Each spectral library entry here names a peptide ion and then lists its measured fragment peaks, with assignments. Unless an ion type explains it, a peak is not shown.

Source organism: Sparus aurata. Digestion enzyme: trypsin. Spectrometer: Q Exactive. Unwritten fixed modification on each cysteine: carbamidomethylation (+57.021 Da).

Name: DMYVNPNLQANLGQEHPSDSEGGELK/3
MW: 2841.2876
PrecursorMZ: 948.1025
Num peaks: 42
212.102 39 internal NP
219.079 50 a2
228.134 6 internal NL
235.143 23 internal YV-CO
247.074 97 b2
260.195 16 y2
263.137 17 internal YV
325.185 15 internal PNL
326.145 6 internal NPN
377.180 17 internal YVN
394.176 6 internal MYV
410.136 100 b3
439.229 7 internal NPNL
446.259 6 y4
453.245 12 internal PNLQ
503.279 16 y5
509.205 18 b4
524.282 6 internal PNLQA
638.323 9 internal PNLQAN
719.352 21 y7
735.328 15 y14^2+
848.889 12 y16^2+
884.406 22 y17^2+
921.416 7 y9
939.918 16 y18-NH3^2+
1000.458 6 y10-H2O
1018.464 79 y10
1062.002 12 y20^2+
1102.014 24 y21-NH3^2+
1110.524 94 y21^2+
1137.506 6 y11-H2O
1155.521 16 y11
1159.036 16 y22-NH3^2+
1167.549 32 y22^2+
1217.082 7 y23^2+
1217.585 12 y23^2+ M+1
1284.565 7 y12
1469.647 30 y14
1582.721 10 y15
1696.762 12 y16
1767.806 12 y17
1768.809 17 y17 M+1
Estimated probability: 99%

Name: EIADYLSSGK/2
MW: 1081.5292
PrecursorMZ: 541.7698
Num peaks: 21
84.044 16 Imm-E-H2O
84.081 17 Imm-K-NH3
86.096 100 Imm-L/I
102.055 11 a1
129.101 21 y1-H2O
130.085 9 y1-NH3
136.075 33 Imm-Y
147.112 18 y1
204.133 6 y2
215.137 42 a2
225.122 8 b2-H2O
243.132 7 b2
291.164 8 y3
296.158 4 b3-H2O
350.132 6 internal ADY
378.195 18 y4
411.184 7 b4-H2O
491.279 11 y5
654.341 10 y6
769.365 10 y7
840.400 18 y8
Estimated probability: 99%

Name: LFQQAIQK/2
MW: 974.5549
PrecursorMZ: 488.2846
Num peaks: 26
84.044 12 Imm-Q-NH3
84.081 12 Imm-K-NH3
86.096 100 Imm-L/I
101.071 18 Imm-Q
120.080 48 Imm-F
129.101 20 y1-H2O
130.085 7 y1-NH3
147.112 12 y1
233.163 35 a2
242.148 4 internal IQ
257.122 3 internal QQ
257.159 4 y2-H2O
258.143 8 y2-NH3
261.158 6 b2
275.169 8 y2
276.132 5 internal FQ
328.159 3 internal QQA
388.252 5 y3
423.229 4 y7-NH3^2+
441.242 3 internal QQAI
459.289 6 y4
570.322 3 y5-NH3
587.346 7 y5
698.377 8 y6-NH3
715.404 10 y6
862.470 3 y7
Estimated probability: 99%

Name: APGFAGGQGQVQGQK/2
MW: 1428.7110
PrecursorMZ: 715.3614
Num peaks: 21
101.071 59 Imm-Q
120.080 22 Imm-F
129.102 55 y1-H2O
130.086 36 y1-NH3
141.101 32 a2
147.112 51 y1
169.096 33 b2
226.117 41 b3
243.107 28 internal GGQ
302.147 26 internal PGF
332.191 35 y3
345.190 43 a4
373.184 22 b4
460.248 20 y4
559.320 18 y5
679.840 33 y14^2+
744.392 23 y7
929.464 100 y9
986.495 57 y10
1057.527 38 y11
1261.614 19 y13
Estimated probability: 99%

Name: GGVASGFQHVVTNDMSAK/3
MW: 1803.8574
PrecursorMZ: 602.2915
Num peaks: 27
129.102 100 y1-H2O
130.086 27 y1-NH3
143.117 10 internal VA-CO
147.112 33 y1
159.075 9 internal AS
171.112 8 internal VA
186.123 14 a3
200.138 10 y2-H2O
201.122 20 y2-NH3
214.117 70 b3
216.096 14 internal TN
218.148 22 y2
285.154 11 b4
305.180 22 y3
436.220 21 y4
551.273 10 y10^2+
619.301 11 b13-NH3^2+
665.287 9 y6
717.340 14 y13^2+
760.856 41 y14^2+
766.335 31 y7
787.371 8 y15-H2O^2+
787.869 11 y15-NH3^2+
796.375 48 y15^2+
865.401 51 y8
964.466 31 y9
1101.528 26 y10
Estimated probability: 99%

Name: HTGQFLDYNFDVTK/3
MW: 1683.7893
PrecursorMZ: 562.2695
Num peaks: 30
120.080 100 Imm-F
129.102 41 y1-H2O
130.086 15 y1-NH3
136.075 74 Imm-Y
147.112 32 y1
173.127 10 internal VT-CO
183.112 5 internal VT-H2O
186.086 7 internal GQ
201.122 12 internal VT
229.117 10 internal LD
233.163 7 internal FL-CO
239.113 17 b2
248.159 19 y2
261.158 9 internal FL
262.117 9 internal NF
347.227 7 y3
377.143 8 internal NFD
396.198 6 a4
424.191 47 b4
462.255 7 y4
543.264 18 a5
553.251 6 b5-H2O
571.259 56 b5
609.321 17 y5
723.361 22 y6
781.359 5 b7-H2O
799.367 17 b7
886.426 11 y7
984.430 5 y8-NH3
1001.452 20 y8
Estimated probability: 99%